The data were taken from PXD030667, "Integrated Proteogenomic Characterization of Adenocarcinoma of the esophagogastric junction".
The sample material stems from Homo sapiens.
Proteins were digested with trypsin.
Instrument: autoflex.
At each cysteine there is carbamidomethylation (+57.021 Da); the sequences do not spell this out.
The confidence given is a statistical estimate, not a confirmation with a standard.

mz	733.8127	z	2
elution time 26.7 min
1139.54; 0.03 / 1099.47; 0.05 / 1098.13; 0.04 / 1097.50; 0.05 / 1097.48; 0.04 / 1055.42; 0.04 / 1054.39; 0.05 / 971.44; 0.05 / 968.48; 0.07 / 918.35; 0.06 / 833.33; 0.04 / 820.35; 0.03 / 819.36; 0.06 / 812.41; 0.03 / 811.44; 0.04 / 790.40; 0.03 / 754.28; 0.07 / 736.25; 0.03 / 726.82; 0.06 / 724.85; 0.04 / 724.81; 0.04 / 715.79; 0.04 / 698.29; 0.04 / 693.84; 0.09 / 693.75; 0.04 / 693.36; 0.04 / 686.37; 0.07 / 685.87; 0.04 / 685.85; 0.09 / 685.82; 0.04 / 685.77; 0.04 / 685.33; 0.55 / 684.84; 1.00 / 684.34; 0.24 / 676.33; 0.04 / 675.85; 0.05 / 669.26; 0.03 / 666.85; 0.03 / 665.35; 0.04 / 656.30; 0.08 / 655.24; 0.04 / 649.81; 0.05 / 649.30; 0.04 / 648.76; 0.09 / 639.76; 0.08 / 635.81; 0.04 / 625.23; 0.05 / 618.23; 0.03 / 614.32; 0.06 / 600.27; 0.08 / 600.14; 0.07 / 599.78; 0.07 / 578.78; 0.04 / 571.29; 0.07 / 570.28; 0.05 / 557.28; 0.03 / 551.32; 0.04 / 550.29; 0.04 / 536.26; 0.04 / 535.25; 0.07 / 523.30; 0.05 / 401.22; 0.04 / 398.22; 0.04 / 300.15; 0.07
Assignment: AVELHYEEGS(+79.97)PR
Match confidence: 99%
Other possibilities: -
Monoisotopic mass: 1465.6239 Da
Cleavages seen: 8 of 11
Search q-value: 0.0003
Protein match: Phospholipid transfer protein C2CD2L (C2CD2L, O14523)
Organism: Homo sapiens
Peptide ends: one end was not made by the enzyme
Residues whose order the peaks leave open: G9-R12
Peak assignments:
300.15,b3
398.22,y4-98
535.25,y9-98(2+)
550.29,b5
599.78,y10-98(2+)
625.23,y5
639.76,y10-18(2+)
648.76,y10(2+)
649.30,y11-98(2+)
649.81,y11-98(2+) M+1
656.30,y6-98
684.84,parent-98(2+)
698.29,y11(2+)
724.81,parent-18(2+)
736.25,y6-18
754.28,y6
819.36,y7-98
971.44,b8
1054.39,y8
1097.50,b10-98